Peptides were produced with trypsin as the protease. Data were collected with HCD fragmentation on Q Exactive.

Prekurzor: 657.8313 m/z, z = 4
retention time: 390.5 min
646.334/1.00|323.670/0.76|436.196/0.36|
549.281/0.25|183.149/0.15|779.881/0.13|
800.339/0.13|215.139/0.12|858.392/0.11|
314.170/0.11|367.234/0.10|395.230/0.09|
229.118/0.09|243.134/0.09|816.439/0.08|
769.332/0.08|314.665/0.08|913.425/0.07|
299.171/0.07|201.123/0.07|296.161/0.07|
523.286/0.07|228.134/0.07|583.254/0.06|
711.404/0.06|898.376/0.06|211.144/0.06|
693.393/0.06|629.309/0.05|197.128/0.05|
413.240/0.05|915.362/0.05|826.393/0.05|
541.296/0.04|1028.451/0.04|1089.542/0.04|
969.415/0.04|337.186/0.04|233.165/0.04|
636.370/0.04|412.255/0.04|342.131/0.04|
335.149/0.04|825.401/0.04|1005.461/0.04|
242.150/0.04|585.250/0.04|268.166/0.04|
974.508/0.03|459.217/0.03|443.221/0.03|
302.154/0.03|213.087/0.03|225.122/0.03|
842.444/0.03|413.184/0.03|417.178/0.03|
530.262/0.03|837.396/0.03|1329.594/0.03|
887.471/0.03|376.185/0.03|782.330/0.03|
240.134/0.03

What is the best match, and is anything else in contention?
  ELAVQLGMLDPDEKDSAGLPLTC[+57.0215]R, probability 99%

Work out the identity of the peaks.
183.149 int(LP-CO); 201.123 int(LD-CO); 211.144 int(LP); 213.087 int(DP); 215.139 a2; 225.122 b2-H2O; 228.134 int(VQ); 229.118 int(LD); 242.150 int(QL); 243.134 b2; 268.166 int(GLP); 296.161 b3-H2O; 299.171 int(AVQ); 302.154 int(LGM); 314.170 b3; 314.665 y5-H2O^2+; 323.670 y5^2+; 335.149 y2; 342.131 int(PDE); 395.230 b4-H2O; 412.255 int(LAVQ); 413.240 b4; 417.178 int(GMLD); 436.196 y3; 523.286 b5-H2O; 541.296 b5; 549.281 y4; 585.250 int(PDEKD); 629.309 y5-NH3; 636.370 b6-H2O; 646.334 y5; 693.393 b7-H2O; 711.404 b7; 779.881 y14^2+; 816.439 y7; 837.396 y15^2+; 842.444 b8; 887.471 y8; 974.508 y9; 1089.542 y10
Probable co-eluting peptide: LRQDETDFAEWFC[+57.0215]EK (3+), giving 583.254 y4; 769.332 y5; 858.392 b7; 898.376 y6; 969.415 y7; 1005.461 b8